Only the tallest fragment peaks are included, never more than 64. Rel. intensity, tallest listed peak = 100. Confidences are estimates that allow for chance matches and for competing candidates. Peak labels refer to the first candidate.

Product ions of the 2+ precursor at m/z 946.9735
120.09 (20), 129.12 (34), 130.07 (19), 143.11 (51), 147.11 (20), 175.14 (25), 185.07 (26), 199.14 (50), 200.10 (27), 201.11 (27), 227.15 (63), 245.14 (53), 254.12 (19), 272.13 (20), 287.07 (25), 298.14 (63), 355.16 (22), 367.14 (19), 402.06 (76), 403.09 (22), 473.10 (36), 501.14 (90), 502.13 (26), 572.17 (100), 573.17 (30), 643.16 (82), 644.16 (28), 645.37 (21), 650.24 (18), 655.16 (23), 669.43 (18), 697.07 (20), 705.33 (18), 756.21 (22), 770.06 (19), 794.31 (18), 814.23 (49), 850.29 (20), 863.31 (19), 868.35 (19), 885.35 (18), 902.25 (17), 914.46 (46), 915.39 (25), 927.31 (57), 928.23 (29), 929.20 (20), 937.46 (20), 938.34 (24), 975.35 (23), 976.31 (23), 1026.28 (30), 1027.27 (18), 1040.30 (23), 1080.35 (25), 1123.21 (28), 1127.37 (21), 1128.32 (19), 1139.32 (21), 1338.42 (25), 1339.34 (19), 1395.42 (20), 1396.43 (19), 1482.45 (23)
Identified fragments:
mz,ion
175.14,y1 +R
814.23,y5
927.31,y6 +I
1026.28,y7 +V
1127.37,y8 +T
1338.42,y10 +PN
1395.42,y11 +G
1482.45,y12 +S
227.15,b2 +II
298.14,b3 +A
199.14,a2
120.09,immonium F
928.23,y6 isotope
1027.27,y7 isotope
1128.32,y8 isotope
1339.34,y10 isotope
1396.43,y11 isotope
Suggested sequence: IIALSGPNTVID[+57.0215]FC[+57.0215]C[+57.0215]R (medium, 75%); else something unlisted (very low, 25%)
Observed mass: 1891.932 Da

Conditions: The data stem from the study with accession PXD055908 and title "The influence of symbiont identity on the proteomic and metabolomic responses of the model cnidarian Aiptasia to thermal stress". The sample analysed here came from Exaiptasia diaphana. Sample conditions: material: host tissue fraction (symbionts removed). The protein sample was treated with trypsin for digestion. Which instrument and fragmentation? Orbitrap Fusion Lumos and HCD. Fragments were measured at unit resolution, so match them within 0.5 m/z.